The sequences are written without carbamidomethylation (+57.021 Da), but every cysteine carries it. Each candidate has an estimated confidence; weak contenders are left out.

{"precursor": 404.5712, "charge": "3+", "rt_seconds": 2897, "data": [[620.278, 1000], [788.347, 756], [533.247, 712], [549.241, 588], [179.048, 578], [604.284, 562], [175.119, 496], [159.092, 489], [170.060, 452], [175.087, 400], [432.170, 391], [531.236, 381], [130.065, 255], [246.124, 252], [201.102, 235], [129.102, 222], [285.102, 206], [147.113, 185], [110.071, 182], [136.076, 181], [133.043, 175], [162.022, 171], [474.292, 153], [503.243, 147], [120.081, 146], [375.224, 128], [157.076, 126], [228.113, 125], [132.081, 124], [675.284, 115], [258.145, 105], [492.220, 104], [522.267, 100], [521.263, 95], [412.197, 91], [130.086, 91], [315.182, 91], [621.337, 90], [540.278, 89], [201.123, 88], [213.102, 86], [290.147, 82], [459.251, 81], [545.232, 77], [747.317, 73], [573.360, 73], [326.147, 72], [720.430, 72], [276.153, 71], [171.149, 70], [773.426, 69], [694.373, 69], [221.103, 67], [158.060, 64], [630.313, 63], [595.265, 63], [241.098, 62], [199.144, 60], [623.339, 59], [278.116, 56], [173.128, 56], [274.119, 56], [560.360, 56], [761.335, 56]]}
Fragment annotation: 147.113 y1 | 276.153 y2 | 375.224 y3 | 474.292 y4 | 573.360 y5 | 326.147 b3 | 540.278 b5 | 129.102 y1-H2O | 130.086 y1-NH3 | 258.145 y2-H2O | 522.267 b5-H2O | 621.337 b6-H2O | 110.071 Imm-H
Call: TSHITVVVVEK
Certainty: 0.90
Modified residues: none
Molecular formula: C54H94N14O17
Calculated mass: 1210.6921 Da
Precursor mass error: -0.3 ppm
Bonds covered: 7 of 10
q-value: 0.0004
Order not shown by the fragments: T1-H3, I4-T5

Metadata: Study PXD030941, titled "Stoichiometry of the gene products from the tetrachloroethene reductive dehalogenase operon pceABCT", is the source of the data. Protein cleavage by trypsin. The instrument in this experiment was Orbitrap Exploris 480.